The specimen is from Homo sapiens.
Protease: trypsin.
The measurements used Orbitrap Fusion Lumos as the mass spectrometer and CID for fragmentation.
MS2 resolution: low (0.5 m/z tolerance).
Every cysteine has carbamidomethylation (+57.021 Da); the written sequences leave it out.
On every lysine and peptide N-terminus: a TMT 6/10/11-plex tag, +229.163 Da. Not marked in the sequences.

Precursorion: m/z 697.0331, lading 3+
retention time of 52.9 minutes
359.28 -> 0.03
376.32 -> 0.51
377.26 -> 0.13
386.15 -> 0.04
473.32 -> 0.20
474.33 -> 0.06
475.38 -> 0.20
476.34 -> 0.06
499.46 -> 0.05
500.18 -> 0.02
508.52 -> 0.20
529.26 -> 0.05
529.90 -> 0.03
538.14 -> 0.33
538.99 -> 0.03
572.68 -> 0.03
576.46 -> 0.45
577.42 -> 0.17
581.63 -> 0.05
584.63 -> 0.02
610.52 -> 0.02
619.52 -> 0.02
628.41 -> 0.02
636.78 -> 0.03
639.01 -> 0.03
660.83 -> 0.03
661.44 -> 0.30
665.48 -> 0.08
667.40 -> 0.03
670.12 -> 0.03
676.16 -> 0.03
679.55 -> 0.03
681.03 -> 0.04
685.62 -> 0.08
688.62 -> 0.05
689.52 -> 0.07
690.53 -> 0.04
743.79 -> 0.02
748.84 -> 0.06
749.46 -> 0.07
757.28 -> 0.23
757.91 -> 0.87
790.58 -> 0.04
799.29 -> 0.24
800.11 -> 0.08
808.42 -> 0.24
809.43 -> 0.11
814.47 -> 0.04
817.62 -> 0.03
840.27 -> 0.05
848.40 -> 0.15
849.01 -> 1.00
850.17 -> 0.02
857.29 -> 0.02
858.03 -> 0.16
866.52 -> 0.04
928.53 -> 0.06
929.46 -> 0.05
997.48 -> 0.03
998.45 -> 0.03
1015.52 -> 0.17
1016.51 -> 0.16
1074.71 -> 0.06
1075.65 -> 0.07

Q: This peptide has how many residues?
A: 14 amino acid residues.

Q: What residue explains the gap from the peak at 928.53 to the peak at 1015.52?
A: The spacing of 86.99 matches serine (S), whose residue mass is 87.03.

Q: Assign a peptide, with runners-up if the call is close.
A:
#1 ENPPM(ox)NSPCQITVK 99%

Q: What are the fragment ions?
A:
  376.32 y1+
  377.26 y1+ M+1
  473.32 b2+
  474.33 b2+ M+1
  475.38 y2+
  476.34 y2+ M+1
  508.52 b7++
  538.14 y7++
  576.46 y3+
  577.42 y3+ M+1
  636.78 b9++
  667.40 b4+
  689.52 y4+
  690.53 y4+ M+1
  757.28 b11++
  814.47 b5+
  817.62 y5+
  848.40 b13-H2O++
  928.53 b6+
  929.46 b6+ M+1
  997.48 b7-H2O+
  1015.52 b7+
  1074.71 y7+

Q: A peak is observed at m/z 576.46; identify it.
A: Ion y3+ is the peak at m/z 576.46: the last 3 residues (TVK), charge 1+.

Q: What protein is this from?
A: Ubiquitin carboxyl-terminal hydrolase 16 (USP16, Q9Y5T5), residues 183 to 196.